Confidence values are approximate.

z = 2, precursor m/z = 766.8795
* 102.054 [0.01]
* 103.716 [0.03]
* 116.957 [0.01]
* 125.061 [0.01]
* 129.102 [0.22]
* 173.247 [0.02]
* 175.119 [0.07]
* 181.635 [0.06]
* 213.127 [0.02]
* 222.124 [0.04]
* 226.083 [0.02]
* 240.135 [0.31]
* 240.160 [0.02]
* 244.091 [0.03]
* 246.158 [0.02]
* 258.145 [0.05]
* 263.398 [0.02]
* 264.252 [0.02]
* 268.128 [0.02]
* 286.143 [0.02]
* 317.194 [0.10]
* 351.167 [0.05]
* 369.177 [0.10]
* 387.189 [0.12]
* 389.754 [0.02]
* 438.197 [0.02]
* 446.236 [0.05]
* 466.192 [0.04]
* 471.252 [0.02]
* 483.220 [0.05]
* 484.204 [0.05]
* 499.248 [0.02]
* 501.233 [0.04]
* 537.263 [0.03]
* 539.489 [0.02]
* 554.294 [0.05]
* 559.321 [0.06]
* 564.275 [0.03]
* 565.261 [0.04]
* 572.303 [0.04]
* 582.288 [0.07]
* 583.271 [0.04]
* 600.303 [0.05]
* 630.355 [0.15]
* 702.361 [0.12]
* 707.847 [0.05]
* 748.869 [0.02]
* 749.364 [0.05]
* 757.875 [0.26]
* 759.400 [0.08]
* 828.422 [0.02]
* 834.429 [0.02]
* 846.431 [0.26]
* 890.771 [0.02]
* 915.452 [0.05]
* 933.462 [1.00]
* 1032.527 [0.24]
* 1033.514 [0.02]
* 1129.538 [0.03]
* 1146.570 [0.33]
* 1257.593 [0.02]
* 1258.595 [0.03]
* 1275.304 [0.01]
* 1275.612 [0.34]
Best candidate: EKENVSSEALEAAR
Probability: 0.99
Monoisotopic mass: 1531.7478 Da
Precursor error: -2.2 ppm
Intensity explained: 80%
Cleavages seen: 13 of 13
Precursor neutral mass: 1531.744 Da
Residues the ladder does not order: none
Assignments: 933.462 [y9] | 1275.612 [y12] | 1146.570 [y11] | 240.135 [b2-H2O] | 846.431 [y8] | 757.875 [parent-H2O++] | 1032.527 [y10] | 630.355 [y6] | 387.189 [b3] | 702.361 [y13++] | 369.177 [b3-H2O] | 317.194 [y3] | 759.400 [y7] | 582.288 [b5-H2O] | 175.119 [y1] | 559.321 [y5] | 446.236 [y4] | 258.145 [b2] | 600.303 [b5] | 915.452 [y9-H2O] | 483.220 [b4-H2O] | 484.204 [b4-NH3] | 501.233 [b4] | 583.271 [b5-NH3] | 572.303 [a5] | 1129.538 [y11-NH3] | 1258.595 [y12-NH3] | 244.091 [internal EN] | 828.422 [y8-H2O] | 226.083 [internal EN-H2O] | 246.158 [y2] | 1257.593 [y12-H2O] | 102.054 [a1]

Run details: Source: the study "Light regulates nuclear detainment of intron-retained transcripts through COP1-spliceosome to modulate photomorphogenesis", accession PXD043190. Taxon: Arabidopsis thaliana. The sample: genotype: DCS1 overexpression (YFP tag); treatment: immunoprecipitation bait DCS1 (YFP tag). Cleavage enzyme: trypsin. Spectra from Orbitrap Fusion, fragmentation method HCD.